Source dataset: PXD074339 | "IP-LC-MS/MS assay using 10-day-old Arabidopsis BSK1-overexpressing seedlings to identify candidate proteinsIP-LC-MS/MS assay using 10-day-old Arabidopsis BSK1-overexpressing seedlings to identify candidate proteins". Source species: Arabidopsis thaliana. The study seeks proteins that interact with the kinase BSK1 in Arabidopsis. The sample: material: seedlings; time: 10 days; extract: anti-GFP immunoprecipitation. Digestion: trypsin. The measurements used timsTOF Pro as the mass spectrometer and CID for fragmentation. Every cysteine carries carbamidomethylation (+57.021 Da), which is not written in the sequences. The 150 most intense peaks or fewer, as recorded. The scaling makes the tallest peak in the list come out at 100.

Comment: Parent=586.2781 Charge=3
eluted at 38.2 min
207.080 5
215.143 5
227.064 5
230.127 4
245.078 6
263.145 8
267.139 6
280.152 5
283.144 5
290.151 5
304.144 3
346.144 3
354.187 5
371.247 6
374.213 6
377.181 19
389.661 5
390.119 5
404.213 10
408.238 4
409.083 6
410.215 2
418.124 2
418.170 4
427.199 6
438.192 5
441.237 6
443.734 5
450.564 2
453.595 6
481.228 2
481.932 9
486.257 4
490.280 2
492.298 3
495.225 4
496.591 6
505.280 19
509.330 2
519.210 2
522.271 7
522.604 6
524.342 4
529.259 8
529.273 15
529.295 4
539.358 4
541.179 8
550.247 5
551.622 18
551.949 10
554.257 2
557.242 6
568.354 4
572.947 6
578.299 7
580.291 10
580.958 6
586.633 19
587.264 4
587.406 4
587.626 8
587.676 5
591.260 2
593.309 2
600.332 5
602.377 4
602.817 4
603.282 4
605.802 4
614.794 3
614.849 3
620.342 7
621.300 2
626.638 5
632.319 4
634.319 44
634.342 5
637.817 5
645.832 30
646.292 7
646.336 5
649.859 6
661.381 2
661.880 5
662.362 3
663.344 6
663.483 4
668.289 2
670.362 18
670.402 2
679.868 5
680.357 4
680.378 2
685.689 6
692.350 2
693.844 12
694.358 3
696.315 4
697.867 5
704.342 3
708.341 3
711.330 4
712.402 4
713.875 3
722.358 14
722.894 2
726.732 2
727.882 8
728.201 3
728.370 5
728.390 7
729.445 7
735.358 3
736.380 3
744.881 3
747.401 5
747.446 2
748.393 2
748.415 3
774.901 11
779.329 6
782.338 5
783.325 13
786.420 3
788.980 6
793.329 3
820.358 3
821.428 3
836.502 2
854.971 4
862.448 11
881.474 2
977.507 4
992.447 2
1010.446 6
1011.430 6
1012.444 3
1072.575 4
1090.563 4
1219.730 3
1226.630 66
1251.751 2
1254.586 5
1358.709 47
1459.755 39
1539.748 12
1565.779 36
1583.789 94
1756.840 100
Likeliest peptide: (ac)-MEDIHNLDIEKSDR, probability 99%
Molecular formula: C72H117N21O28S | Precursor error: +1.5 ppm | Intensity explained: 38% | Neutral mass: 1755.812 Da | Order not fixed by the main ion series: N6-L7, D13-R14
Assignments: 290.151 [y2], 374.213 [y6++], 377.181 [y3], 495.225 [internal EDIH], 505.280 [y4], 580.291 [prec-H2O+++], 634.319 [y5], 668.289 [b5], 670.362 [y11++], 727.882 [y12++], 728.390 [y12++ M+1], 747.401 [y6], 862.448 [y7], 1010.446 [b8], 1226.630 [y10], 1565.779 [y13-H2O], 1583.789 [y13], 1756.840 [prec]